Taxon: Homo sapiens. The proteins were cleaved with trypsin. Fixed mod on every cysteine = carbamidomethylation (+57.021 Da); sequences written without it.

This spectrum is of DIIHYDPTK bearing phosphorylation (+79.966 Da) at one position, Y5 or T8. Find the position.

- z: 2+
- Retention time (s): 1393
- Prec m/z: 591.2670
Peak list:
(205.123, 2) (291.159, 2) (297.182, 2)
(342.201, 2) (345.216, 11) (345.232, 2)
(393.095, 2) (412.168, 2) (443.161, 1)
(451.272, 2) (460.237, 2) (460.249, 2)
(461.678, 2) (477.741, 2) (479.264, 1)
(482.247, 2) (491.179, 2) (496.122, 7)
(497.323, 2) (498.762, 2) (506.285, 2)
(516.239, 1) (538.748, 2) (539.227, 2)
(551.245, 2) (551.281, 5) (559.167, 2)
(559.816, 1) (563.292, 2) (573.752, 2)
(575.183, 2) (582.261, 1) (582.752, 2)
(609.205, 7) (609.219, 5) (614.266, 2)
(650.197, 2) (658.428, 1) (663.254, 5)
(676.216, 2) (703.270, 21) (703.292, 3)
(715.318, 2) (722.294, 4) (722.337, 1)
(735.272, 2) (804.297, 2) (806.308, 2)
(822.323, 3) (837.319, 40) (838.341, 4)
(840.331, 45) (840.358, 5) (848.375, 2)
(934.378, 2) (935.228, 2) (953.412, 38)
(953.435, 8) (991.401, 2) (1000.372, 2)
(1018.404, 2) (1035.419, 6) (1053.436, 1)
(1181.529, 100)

The site of modification is Y5; the peptide is DIIHY[Phospho]DPTK. For y3 at 345.216, b5 at 722.294 and b6 at 837.319, Y5 gives a match and placement on T8 gives none.

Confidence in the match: 0.99
Ions assigned: y3 345.22, y4 460.24, y5 703.27, y6 840.33, y7 953.41, b3 342.20, b4 479.26, b5 722.29, b6 837.32, b7 934.38, b8 1035.42, y6-H2O 822.32, precursor-H2O++ 582.26, precursor-NH3++ 582.75, precursor 1181.53, int HY[Phospho]D 496.12, int IHY[Phospho]D 609.21